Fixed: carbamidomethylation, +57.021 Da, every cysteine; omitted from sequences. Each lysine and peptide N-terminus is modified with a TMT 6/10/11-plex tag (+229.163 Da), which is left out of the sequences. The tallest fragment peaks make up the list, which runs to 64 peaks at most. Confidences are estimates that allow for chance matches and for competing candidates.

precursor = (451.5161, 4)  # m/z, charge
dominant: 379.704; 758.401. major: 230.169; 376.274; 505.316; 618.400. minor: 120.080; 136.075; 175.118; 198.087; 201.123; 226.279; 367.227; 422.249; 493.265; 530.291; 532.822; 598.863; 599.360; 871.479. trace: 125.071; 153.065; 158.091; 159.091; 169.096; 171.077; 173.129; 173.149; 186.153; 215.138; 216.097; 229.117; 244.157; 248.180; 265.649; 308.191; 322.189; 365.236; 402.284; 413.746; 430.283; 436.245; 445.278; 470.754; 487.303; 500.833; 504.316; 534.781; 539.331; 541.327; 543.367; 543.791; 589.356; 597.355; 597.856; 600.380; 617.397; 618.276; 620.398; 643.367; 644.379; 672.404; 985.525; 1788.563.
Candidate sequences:
- HYLDINTVLEK [firm]
Modified residues: only the fixed ones | Chemical formula: C77[13C]8H137N17[15N]2O23 | Precursor error: +0.5 ppm | Matched intensity: 69% | Bond coverage: 10 of 10 | Organism: Homo sapiens
Peak annotations:
| m/z | ion |
|---|---|
| 136.075 | Imm-Y |
| 173.129 | int(TV-28) |
| 198.087 | int(NT-18) |
| 201.123 | int(TV) |
| 216.097 | int(NT) |
| 229.117 | int(LD) |
| 230.169 | whole tag |
| 244.157 | y2-18^2+ |
| 265.649 | b2^2+ |
| 322.189 | b3^2+ |
| 367.227 | b1 |
| 376.274 | y1 |
| 379.704 | b4^2+ |
| 436.245 | b5^2+ |
| 487.303 | y2-18 |
| 493.265 | b6^2+ |
| 505.316 | y2 |
| 530.291 | b2 |
| 534.781 | b7-18^2+ |
| 543.791 | b7^2+ |
| 618.400 | y3 |
| 758.401 | b4 |
| 871.479 | b5 |
| 985.525 | b6 |

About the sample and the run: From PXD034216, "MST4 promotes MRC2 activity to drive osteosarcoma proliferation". Sample species: Homo sapiens. Experimental condition: strain: SaOS-2; material: osteosarcoma cells; tmt mix: MST4 overexpression and empty vector control, three replicates each. Proteolytic enzyme: trypsin. Fragmentation by HCD; spectra measured on Orbitrap Fusion.